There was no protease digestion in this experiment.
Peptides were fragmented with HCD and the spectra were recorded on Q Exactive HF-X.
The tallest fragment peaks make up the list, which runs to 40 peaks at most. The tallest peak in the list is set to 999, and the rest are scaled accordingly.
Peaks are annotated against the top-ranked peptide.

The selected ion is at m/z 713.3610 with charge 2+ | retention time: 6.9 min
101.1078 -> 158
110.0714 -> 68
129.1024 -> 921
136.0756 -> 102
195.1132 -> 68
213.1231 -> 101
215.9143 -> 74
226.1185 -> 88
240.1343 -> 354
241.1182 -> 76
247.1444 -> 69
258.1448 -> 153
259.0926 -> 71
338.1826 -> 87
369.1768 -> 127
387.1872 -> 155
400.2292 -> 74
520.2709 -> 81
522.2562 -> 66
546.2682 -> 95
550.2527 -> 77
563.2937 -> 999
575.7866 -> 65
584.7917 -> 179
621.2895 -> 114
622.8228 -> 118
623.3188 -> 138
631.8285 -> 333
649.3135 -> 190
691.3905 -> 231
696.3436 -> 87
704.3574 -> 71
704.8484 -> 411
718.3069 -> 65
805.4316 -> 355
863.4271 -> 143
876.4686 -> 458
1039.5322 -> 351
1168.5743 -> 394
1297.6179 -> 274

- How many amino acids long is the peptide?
  It contains 11 residues.

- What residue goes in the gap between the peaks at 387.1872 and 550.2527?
  A gap of 163.0655 fits tyrosine (Y), residue mass 163.0633.

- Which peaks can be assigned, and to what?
  338.1826 → y2
563.2937 → y4
691.3905 → y5
805.4316 → y6
876.4686 → y7
1039.5322 → y8
520.2709 → y8^2+
1168.5743 → y9
584.7917 → y9^2+
1297.6179 → y10
649.3135 → y10^2+
258.1448 → b2
387.1872 → b3
550.2527 → b4
621.2895 → b5
863.4271 → b7
622.8228 → b10^2+
546.2682 → y4-NH3
575.7866 → y9-H2O^2+
240.1343 → b2-H2O
241.1182 → b2-NH3
369.1768 → b3-H2O
718.3069 → b6-NH3
101.1078 → a1
522.2562 → a4
704.3574 → precursor-H2O^2+
704.8484 → precursor-NH3^2+
226.1185 → int(PQ)
259.0926 → int(EE)
136.0756 → imm. Y
623.3188 → b10^2+ isotope

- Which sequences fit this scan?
  KEEYANKPQRY
Probability: 99%

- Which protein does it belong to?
  Pupal cuticle protein Edg-78E (HERILL_LOCUS13158, A0A7R8V0P3), residues 124 to 134 (not unique: other genes encoding it, 1).

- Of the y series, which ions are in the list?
  y2, y4, y5, y6, y7, y8, y9 and y10.

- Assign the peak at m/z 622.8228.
  What appears at m/z 622.8228 is b10^2+, namely the first 10 residues (KEEYANKPQR), charge 2+.